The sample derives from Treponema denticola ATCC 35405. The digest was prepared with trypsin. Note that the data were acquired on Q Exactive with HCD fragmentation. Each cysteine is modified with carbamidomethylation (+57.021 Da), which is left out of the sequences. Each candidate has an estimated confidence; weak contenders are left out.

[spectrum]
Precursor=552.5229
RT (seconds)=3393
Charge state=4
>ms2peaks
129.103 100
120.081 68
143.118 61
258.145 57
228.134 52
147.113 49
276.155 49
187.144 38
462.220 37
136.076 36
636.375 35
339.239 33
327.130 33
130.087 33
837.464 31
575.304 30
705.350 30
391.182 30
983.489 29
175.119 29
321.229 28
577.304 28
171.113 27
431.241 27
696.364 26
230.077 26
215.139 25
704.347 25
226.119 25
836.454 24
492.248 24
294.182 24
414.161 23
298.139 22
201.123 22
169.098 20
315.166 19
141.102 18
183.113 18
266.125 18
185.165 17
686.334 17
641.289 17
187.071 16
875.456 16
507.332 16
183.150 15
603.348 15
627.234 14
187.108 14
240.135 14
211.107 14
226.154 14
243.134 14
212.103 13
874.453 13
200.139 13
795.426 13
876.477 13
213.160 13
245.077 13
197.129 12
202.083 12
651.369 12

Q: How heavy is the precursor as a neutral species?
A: Result 2206.062 Da; calc: (m/z − 1.00728) × 4.

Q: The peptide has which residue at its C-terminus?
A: Lysine (K)

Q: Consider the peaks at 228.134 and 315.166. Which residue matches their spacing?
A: The difference is 87.032, which corresponds to serine (S), residue mass 87.032.

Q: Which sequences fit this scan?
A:
  INSPNDANDLGIGMVHQHFK | firm

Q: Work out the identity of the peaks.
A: y1-H2O (129.103), imm F (120.081), b2 (228.134), y1 (147.113), internal PND (327.130), y1-NH3 (130.087), y8 (983.489), y10^2+ (577.304), y3 (431.241), y5 (696.364), y8^2+ (492.248), y2 (294.182), internal SPND (414.161), b3-NH3 (298.139), b3 (315.166), b6 (641.289), internal PNDAND (627.234), b2-NH3 (211.107), a2 (200.139), y6 (795.426)

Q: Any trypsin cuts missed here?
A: There are none.

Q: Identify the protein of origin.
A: ABC transporter, ATP-binding protein (TDE_1949, Q73LB6), residues 73 to 92.

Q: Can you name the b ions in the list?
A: b2, b3 and b6.

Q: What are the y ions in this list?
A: y1, y2, y3, y5, y6, y8 and y10.